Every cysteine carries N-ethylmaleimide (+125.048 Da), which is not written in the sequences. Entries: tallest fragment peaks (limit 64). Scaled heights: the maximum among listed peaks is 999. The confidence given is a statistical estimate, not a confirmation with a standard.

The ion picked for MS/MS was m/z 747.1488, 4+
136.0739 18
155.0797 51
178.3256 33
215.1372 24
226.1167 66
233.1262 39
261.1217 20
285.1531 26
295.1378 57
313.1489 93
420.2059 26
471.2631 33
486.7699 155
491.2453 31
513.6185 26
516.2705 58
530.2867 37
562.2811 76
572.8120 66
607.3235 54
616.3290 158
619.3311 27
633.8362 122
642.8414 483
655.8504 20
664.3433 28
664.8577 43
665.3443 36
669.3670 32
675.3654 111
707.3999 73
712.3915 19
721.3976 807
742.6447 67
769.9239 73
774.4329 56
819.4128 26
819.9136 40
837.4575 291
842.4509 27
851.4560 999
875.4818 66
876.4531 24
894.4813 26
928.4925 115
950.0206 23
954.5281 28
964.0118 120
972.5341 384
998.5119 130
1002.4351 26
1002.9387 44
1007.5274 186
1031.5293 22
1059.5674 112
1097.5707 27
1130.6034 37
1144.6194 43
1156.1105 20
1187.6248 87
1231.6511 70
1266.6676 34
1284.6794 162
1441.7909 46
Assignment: RSNLPTPQHLSPLPYPGASPTVIAAASDK [0.99]
Modified residues: none
Calculated monoisotopic mass: 2984.5720 Da
Intensity explained: 86%
Bond coverage: 20 of 28
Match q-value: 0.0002
Matched peaks: 851.4560 (b15++) | 721.3976 (b13++) | 642.8414 (y14++) | 972.5341 (y10) | 1007.5274 (b19++) | 1284.6794 (y14) | 616.3290 (b11++) | 486.7699 (y10++) | 633.8362 (y14-H2O++) | 964.0118 (b18++) | 928.4925 (b17++) | 1059.5674 (y11) | 675.3654 (y7) | 313.1489 (PGAS internal) | 1187.6248 (y13) | 562.2811 (y6) | 769.9239 (b14++) | 1231.6511 (b11) | 742.6447 (parent-H2O++++) | 572.8120 (b10++) | 226.1167 (PQ internal) | 875.4818 (y9) | 516.2705 (b9++) | 774.4329 (y8) | 607.3235 (b11-H2O++) | 155.0797 (PG internal) | 1441.7909 (b13) | 664.8577 (b12++) | 1144.6194 (b10) | 233.1262 (PY-CO internal) | 530.2867 (y11++) | 1130.6034 (y12) | 1266.6676 (y14-H2O) | 471.2631 (b4) | 669.3670 (b6) | 491.2453 (y5) | 954.5281 (y10-H2O) | 619.3311 (b17+++) | 1097.5707 (b21-H2O++) | 842.4509 (b15-H2O++) | 513.6185 (b14+++) | 894.4813 (b8) | 420.2059 (y4) | 1031.5293 (b9) | 261.1217 (PY internal) | 1156.1105 (b22++) | 655.8504 (b12-H2O++) | 712.3915 (b13-H2O++) | 136.0739 (immonium Y)

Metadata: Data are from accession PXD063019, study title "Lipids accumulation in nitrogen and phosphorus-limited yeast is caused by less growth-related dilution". Organisms in this study: Yarrowia lipolytica and Rhodotorula toruloides. Recorded for this sample: strain: IFO0880; material: cells; method: label-free data-dependent acquisition, Orbitrap Fusion Lumos. Cleavage enzyme: trypsin. Fragmentation by HCD.